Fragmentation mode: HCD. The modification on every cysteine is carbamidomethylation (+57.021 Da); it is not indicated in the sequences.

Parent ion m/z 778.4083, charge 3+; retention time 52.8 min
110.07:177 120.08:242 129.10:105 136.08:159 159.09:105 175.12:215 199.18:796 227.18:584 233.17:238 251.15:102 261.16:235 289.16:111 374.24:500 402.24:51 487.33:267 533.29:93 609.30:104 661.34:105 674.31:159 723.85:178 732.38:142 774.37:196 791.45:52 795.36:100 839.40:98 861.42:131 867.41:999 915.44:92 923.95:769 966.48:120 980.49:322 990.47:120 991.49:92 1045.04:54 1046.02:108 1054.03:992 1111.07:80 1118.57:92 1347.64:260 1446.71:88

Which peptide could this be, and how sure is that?
#1 IIFLLGETVGGDKEEAQMINR	high

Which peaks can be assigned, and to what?
867.41 [y16^2], 1054.03 [y19^2], 199.18 [a2], 923.95 [y17^2], 227.18 [b2], 374.24 [b3], 980.49 [y18^2], 487.33 [b4], 1347.64 [y12], 120.08 [imm(F)], 233.17 [IF-28 internal], 261.16 [IF internal], 175.12 [y1], 774.37 [y14^2], 723.85 [y13^2], 674.31 [y12^2], 732.38 [y6], 861.42 [y7], 966.48 [b18^2], 990.47 [y8], 289.16 [y2], 661.34 [y5], 533.29 [y4], 915.44 [y17-17^2], 1118.57 [y9], 1446.71 [y13], 402.24 [y3]